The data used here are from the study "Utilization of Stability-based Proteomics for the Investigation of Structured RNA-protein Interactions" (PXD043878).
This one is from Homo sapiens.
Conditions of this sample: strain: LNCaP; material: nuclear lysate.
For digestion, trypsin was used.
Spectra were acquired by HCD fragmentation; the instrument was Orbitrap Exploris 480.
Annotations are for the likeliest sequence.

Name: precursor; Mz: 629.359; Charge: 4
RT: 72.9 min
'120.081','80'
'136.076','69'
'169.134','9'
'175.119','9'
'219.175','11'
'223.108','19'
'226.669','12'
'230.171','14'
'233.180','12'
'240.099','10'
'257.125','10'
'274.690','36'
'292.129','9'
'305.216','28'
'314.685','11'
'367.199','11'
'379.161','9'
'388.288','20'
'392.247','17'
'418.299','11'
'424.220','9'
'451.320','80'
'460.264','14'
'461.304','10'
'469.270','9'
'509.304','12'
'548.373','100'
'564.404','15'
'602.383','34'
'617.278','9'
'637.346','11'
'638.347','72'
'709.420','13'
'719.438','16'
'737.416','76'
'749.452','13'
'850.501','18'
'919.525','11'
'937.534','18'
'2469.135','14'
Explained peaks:
| m/z | ion |
|---|---|
| 451.320 | y(1)+ |
| 548.373 | y(2)+ |
| 274.690 | y(2)++ |
| 719.438 | y(4)+ |
| 509.304 | b(2)+ |
| 638.347 | b(3)+ |
| 737.416 | b(4)+ |
| 850.501 | b(5)+ |
| 937.534 | b(6)+ |
| 919.525 | b(6)-H2O+ |
| 709.420 | a(4)+ |
| 257.125 | int. QQ |
| 292.129 | int. YQ |
| 379.161 | int. SYQ |
| 120.081 | immonium F |
| 136.076 | immonium Y |
| 305.216 | cleaved tag |
Leading candidate: (tmtpro)-FGEVISYQQLAALAGNPK(tmtpro)
Assignment confidence: 0.90
Alternatives: -
Backbone bonds with an ion: 8 of 17
Protein: Methylated-DNA--protein-cysteine methyltransferase (MGMT, P16455)
Organism: Homo sapiens
Order taken from the database: F1-G2, Y7-A14, G15-N16